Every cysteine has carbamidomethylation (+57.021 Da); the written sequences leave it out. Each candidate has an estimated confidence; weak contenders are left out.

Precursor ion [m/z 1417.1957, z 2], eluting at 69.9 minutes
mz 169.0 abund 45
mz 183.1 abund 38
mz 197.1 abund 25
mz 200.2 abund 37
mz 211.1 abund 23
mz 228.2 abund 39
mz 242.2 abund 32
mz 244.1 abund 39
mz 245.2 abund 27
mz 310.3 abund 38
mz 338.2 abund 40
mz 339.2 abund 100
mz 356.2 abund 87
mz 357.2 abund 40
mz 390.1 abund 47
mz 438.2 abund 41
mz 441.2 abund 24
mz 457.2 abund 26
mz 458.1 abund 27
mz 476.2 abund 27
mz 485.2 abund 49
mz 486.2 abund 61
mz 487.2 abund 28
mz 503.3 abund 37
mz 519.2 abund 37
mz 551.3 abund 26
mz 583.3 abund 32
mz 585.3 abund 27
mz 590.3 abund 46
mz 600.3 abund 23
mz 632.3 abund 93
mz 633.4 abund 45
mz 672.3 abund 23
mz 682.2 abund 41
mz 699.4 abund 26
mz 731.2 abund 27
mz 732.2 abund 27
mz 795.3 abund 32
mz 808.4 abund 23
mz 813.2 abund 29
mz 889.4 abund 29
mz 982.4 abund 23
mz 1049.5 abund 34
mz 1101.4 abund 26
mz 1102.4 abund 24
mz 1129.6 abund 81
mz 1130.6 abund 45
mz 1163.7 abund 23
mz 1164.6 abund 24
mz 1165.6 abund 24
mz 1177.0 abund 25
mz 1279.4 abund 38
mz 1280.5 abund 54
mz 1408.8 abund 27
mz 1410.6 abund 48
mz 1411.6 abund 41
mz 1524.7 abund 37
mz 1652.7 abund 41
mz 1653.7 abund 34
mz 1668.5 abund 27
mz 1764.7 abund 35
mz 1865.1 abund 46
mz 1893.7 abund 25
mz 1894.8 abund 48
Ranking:
1. QVQFPVIQLQELMDDCSAVLENEK	0.99
Mods: only the fixed ones | Molecular formula: C122H197N31O42S2 | Calculated monoisotopic mass: 2832.3674 Da | Error: +3.3 ppm | Backbone bonds with an ion: 15 of 23 | Species: Homo sapiens | Neutral mass: 2832.377 Da | Order taken from the database: Q1-V2, I7-Q8, L9-Q10, E11-L12, S17-A18, N22-K24
Marked peaks: a2 (200.2); b2-NH3 (211.1); b2 (228.2); b3-H2O (338.2); b3-NH3 (339.2); b3 (356.2); y3 (390.1); b4-H2O (485.2); b4-NH3 (486.2); b4 (503.3); y4 (519.2); b5-NH3 (583.3); b5 (600.3); y5 (632.3); y5 M+1 (633.4); b6 (699.4); y6 (731.2); y8 (889.4); y9 (1049.5); b10-H2O (1163.7); b10-NH3 or y10 (1164.6); y11 (1279.4); y12 (1410.6); y12 M+1 (1411.6); y14 (1652.7); y14 M+1 (1653.7); y16 (1893.7)

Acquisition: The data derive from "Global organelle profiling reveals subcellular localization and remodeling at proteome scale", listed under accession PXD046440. Organisms in this study: Homo sapiens and Human coronavirus OC43. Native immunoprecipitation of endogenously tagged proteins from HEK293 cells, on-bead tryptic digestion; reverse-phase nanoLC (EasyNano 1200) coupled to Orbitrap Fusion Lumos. The digesting enzyme was trypsin. Fragmentation by HCD; spectra measured on Orbitrap Fusion Lumos. Expect fragment mass errors of up to 0.5 m/z.